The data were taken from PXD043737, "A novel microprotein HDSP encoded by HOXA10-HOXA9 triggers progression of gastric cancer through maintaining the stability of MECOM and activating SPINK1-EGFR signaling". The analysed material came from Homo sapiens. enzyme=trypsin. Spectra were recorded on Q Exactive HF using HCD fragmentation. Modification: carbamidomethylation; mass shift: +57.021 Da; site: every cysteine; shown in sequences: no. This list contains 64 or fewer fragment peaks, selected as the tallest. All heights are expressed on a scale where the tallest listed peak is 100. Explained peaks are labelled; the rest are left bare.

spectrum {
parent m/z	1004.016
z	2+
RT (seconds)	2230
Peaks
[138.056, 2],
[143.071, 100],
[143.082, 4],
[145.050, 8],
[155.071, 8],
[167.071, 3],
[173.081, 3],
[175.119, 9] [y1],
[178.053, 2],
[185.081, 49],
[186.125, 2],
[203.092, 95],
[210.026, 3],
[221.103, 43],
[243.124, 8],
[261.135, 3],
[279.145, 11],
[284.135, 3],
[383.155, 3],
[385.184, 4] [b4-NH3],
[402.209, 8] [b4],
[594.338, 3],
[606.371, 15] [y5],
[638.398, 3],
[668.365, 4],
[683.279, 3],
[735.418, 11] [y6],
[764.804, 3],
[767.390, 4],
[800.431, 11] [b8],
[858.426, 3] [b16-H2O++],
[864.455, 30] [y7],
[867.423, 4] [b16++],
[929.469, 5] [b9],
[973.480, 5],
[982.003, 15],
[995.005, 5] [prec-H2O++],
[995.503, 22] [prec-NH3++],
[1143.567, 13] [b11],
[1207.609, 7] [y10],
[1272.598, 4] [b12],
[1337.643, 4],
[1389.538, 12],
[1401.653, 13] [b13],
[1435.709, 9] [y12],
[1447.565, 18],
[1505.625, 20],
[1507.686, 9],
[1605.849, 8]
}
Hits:
#1 TSGRVAVEEVDEEGKFVR, high, 99%
Modifications: none | Formula: C85H139N25O31 | Calculated mass: 2006.0069 Da | Explained intensity: 27% | Backbone bonds with an ion: 9 of 17 | Source protein: Prelamin-A/C (LMNA, P02545) | Residues: 436-453